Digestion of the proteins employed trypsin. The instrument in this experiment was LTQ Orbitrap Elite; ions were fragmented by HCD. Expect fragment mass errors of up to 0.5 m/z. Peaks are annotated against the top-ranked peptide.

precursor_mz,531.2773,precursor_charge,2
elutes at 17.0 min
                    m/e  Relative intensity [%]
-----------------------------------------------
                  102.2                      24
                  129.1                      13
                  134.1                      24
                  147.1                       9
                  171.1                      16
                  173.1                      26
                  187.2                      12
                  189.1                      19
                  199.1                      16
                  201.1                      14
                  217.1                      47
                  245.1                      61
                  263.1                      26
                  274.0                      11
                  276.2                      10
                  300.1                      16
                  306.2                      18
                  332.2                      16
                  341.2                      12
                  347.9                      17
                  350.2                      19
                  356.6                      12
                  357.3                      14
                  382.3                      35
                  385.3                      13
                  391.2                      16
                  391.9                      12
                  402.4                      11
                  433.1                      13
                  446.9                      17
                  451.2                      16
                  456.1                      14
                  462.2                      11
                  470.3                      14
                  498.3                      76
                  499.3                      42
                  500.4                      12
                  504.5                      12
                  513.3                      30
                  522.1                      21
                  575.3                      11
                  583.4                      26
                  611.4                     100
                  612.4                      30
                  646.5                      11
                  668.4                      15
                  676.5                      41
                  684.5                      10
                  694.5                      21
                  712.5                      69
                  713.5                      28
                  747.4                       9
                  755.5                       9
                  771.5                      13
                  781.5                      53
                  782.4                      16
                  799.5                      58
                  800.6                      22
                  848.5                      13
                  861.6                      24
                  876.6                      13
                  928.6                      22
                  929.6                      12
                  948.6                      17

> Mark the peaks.
b5	611.4
b4	498.3
b6	712.5
y2-H2O	245.1
b7	799.5
b7-H2O	781.5
b5 iso1	612.4
b6 iso1	713.5
y2	263.1
y1	134.1
b8	928.6
b7 iso1	800.6
b6-H2O	694.5
y3	350.2
y4	451.2
y3-H2O	332.2
a3	357.3
a1	129.1
a7	771.5
b3	385.3
b8 iso1	929.6

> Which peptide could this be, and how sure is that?
REVIITSED 99%